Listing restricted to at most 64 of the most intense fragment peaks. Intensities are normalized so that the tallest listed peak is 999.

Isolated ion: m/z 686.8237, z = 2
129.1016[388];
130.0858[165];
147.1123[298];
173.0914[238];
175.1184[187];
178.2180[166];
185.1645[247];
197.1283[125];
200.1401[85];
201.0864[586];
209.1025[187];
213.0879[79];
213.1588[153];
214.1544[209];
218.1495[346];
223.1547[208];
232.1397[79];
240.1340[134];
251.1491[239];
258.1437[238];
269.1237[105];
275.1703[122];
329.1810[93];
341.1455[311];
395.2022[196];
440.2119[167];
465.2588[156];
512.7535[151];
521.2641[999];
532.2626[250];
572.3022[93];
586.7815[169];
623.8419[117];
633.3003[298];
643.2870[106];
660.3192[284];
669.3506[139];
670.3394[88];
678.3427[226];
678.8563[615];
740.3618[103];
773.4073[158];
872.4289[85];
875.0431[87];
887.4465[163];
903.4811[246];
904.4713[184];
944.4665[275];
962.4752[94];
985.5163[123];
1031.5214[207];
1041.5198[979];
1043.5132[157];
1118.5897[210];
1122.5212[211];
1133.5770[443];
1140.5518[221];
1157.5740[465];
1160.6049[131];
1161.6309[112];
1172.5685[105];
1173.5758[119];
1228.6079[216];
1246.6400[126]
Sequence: AEMPGNLQHYGR (confidence 0.99)
Elemental formula: C58H89N19O18S | Calculated monoisotopic mass: 1371.6354 Da | Organism: Homo sapiens
Ions assigned: 173.0914 -> a2, 175.1184 -> y1, 201.0864 -> b2, 232.1397 -> y2, 269.1237 -> int(PGN), 395.2022 -> y3, 512.7535 -> y9-NH3^2, 521.2641 -> y9^2, 532.2626 -> y4, 586.7815 -> y10^2, 643.2870 -> y5-NH3, 660.3192 -> y5, 773.4073 -> y6, 887.4465 -> y7, 944.4665 -> y8, 1041.5198 -> y9, 1172.5685 -> y10, 1173.5758 -> y10+i
Looks chimeric with: LVEKGETDLIQK (2+, m/z 686.89): 147.1123 -> y1, 213.1588 -> b2, 275.1703 -> y2, 872.4289 -> b8, 903.4811 -> y8, 985.5163 -> b9, 1160.6049 -> y10

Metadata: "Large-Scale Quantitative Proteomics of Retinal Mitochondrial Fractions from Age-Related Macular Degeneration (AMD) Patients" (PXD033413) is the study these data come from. Taxon: Homo sapiens. Sample details: material: retinal pigment epithelium, organelle-enriched fraction; clinical group: no AMD (Minnesota Grading System stage 1). Proteolysis was carried out with trypsin. For these measurements the instrument was Orbitrap Fusion Lumos.